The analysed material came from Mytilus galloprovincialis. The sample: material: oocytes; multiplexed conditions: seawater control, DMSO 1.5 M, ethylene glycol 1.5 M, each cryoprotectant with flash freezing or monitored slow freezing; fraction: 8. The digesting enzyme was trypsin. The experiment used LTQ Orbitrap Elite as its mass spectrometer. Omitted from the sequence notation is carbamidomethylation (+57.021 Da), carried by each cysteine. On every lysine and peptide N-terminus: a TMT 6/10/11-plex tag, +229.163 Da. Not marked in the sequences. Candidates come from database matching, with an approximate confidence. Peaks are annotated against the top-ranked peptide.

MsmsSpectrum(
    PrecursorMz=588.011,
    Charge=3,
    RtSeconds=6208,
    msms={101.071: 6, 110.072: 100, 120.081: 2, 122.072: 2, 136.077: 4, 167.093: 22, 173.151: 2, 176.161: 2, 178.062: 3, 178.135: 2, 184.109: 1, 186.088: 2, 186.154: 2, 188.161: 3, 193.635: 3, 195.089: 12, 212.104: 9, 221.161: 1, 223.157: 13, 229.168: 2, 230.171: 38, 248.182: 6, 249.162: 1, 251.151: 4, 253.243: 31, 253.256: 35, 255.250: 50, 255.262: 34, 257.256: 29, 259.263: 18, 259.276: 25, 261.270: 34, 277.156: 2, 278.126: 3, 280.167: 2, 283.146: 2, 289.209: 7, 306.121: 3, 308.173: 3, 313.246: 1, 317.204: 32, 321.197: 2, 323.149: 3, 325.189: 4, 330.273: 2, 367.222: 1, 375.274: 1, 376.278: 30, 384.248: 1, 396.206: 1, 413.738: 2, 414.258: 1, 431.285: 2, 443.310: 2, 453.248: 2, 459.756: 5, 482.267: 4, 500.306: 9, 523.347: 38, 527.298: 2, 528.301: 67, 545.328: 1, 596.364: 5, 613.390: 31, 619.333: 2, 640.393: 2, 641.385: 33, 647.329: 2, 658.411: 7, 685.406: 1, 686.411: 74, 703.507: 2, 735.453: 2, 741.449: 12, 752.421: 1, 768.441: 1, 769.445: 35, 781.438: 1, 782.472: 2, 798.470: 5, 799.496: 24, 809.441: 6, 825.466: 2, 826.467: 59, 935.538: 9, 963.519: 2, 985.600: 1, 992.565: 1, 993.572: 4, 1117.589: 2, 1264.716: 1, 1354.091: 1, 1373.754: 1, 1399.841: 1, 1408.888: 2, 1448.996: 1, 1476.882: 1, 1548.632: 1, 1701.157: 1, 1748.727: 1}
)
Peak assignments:
H immonium 110.072
y3 686.411
b3 528.301
b6 826.467
intact tag 230.171
y2 523.347
b5 769.445
b4 641.385
b1 317.204
a4 613.390
y1 376.278
y4 799.496
int. GH-CO 167.093
int. HI-CO 223.157
int. GH 195.089
a5 741.449
a7 935.538
a3 500.306
int. PN 212.104
a1 289.209
Q immonium 101.071
b6-NH3 809.441
a6 798.470
b7 2+ 482.267
y6 993.572
Y immonium 136.077
int. PNL 325.189
int. HI 251.151
int. GHI 308.173
int. QGH 323.149
F immonium 120.081
b7 963.519
int. PNLQ 453.248
int. QG 186.088
int. PNLQGH 647.329
y4-NH3 782.472
int. IY 277.156
b2 414.258
int. IY-CO 249.162
int. PN-CO 184.109
b5-NH3 752.421
Possible sequences:
* SPNLQGHIYFK (prob. 99%)
PTMs: only the fixed ones
Elemental formula: C77[13C]8H130N18[15N]2O20
Theoretical neutral mass: 1760.9979 Da
Cleavages seen: 10 of 10
Protein match: Vitellogenin (MGAL_10B083961, A0A8B6F3S5)
Organism: Mytilus galloprovincialis
Observed mass: 1761.011 Da
Residues whose order the peaks leave open: none